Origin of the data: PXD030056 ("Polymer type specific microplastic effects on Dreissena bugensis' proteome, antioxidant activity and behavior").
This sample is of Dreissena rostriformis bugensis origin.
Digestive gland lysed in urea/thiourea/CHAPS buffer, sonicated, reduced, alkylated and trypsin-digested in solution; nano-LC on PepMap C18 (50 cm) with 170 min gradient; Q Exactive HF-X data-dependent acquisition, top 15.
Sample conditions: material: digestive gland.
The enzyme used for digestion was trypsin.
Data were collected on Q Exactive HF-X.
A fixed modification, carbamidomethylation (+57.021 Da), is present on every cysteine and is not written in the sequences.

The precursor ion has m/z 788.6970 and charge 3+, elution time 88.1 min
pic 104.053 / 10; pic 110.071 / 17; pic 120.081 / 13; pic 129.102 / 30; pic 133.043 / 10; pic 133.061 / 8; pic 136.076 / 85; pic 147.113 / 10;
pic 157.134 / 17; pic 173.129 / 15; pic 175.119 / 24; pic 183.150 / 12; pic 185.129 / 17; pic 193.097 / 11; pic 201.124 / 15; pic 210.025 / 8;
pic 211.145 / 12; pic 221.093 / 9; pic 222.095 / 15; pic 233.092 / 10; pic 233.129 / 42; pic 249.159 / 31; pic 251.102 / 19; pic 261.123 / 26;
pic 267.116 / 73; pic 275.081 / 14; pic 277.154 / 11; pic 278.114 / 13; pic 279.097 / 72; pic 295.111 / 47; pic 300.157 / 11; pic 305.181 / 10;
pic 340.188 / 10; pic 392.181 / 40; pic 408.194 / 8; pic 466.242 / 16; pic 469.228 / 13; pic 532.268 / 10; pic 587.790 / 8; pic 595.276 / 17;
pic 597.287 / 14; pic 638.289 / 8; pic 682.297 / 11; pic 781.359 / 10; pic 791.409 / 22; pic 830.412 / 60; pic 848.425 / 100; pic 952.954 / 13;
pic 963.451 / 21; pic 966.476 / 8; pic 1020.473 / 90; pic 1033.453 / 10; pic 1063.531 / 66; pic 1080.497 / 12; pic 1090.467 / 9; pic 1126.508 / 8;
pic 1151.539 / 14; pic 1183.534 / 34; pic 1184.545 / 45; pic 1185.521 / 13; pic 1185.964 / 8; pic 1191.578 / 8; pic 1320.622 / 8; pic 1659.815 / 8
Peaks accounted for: 175.119 y1 +R; 682.297 y5; 781.359 y6 +V; 966.476 y8 +GK; 1063.531 y9 +P; 532.268 y9²⁺; 1191.578 y10 +Q; 1320.622 y11 +E; 1659.815 y14 +PLE; 830.412 y14²⁺; 952.954 y17²⁺ +GGM; 1090.467 y19²⁺ +DC; 185.129 b2 +IA; 300.157 b3 +D; 587.790 y10-NH3²⁺; 157.134 a2; 275.081 CGG internal; 340.188 PLE internal; 469.228 PLEE internal; 597.287 PLEEQ internal; 104.053 Imm-M; 120.081 Imm-F; 133.043 Imm-C(cam)
First choice: IADCGGMPLEEQPGKVCEAFR - 99%
Modifications: only the fixed ones
Chemical formula: C99H158N28O33S3
Precursor mass error: -0.7 ppm
Matched intensity: 26%
Cleavages seen: 11 of 20
From protein: Protein NDRG3 (DPMN_126267, A0A9D4GVE0)
Position in protein: 330-350
Measured neutral mass: 2363.069 Da
Residues whose order the peaks leave open: I1-A2, G5-M7, P8-E10, G14-K15, C17-F20